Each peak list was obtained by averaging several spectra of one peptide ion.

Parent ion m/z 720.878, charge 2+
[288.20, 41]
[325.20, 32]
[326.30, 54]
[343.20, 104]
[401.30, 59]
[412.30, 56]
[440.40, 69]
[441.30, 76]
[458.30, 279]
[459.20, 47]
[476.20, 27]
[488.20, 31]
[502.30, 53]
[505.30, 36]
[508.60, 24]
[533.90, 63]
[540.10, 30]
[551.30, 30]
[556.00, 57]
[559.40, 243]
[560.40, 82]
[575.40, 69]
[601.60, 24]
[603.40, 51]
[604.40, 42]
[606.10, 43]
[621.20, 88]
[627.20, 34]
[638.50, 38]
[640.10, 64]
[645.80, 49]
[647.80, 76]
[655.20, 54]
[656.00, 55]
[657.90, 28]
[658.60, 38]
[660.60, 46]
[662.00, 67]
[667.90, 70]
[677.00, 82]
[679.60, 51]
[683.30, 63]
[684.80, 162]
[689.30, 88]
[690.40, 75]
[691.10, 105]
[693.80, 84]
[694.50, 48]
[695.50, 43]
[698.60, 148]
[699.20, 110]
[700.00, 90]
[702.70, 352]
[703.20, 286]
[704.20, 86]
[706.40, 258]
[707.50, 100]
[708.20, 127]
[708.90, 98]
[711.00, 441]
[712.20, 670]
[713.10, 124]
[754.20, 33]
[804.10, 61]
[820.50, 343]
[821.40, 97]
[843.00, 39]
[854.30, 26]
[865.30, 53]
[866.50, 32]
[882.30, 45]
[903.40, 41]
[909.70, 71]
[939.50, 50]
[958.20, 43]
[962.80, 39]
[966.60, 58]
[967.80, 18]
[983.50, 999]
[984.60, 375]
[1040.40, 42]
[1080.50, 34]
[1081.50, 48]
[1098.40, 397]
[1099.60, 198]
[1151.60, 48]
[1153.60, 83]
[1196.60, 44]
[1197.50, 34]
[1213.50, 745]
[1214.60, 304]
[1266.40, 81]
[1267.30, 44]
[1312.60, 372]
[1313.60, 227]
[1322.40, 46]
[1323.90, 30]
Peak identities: 288.20 is y2 +LR, 401.30 is y3 +L, 502.30 is y4 +T, 559.40 is y5 +G, 706.40 is y6 +F, 820.50 is y7 +N, 983.50 is y8 +Y, 1098.40 is y9 +D, 1213.50 is y10 +D, 1312.60 is y11 +V, 343.20 is b3 +KVD, 458.30 is b4 +D, 621.20 is b5 +Y, 882.30 is b7 +NF, 939.50 is b8 +G, 1040.40 is b9 +T, 1153.60 is b10 +L, 1266.40 is b11 +L, 689.30 is y6-NH3, 1080.50 is y9-H2O, 1081.50 is y9-NH3, 1196.60 is y10-NH3, 325.20 is b3-H2O, 441.30 is b4-NH3, 603.40 is b5-H2O, 865.30 is b7-NH3, 712.20 is precursor-H2O^2+, 459.20 is b4 iso1, 560.40 is y5 iso1, 707.50 is y6 iso1, 821.40 is y7 iso1, 984.60 is y8 iso1, 1099.60 is y9 iso1, 1197.50 is y10-NH3 iso1, 1214.60 is y10 iso1, 1267.30 is b11 iso1, 1313.60 is y11 iso1
Proposed sequence: KVDDYNFGTLLR
Conf.: 0.99
Lower-ranked matches: none found
PTMs: none
Formula: C65H101N17O20
Theoretical neutral mass: 1439.7409 Da
Share of listed intensity explained: 61%
Bonds covered: 11 of 11
Protein match: Protein PBDC1 homolog (SPBC3E7.07c, O59727)
Protein positions: 97-108
Order taken from the database: none

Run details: Source organism: Schizosaccharomyces pombe. Fragmentation mode: CID. Fragment tolerance: 0.5 m/z.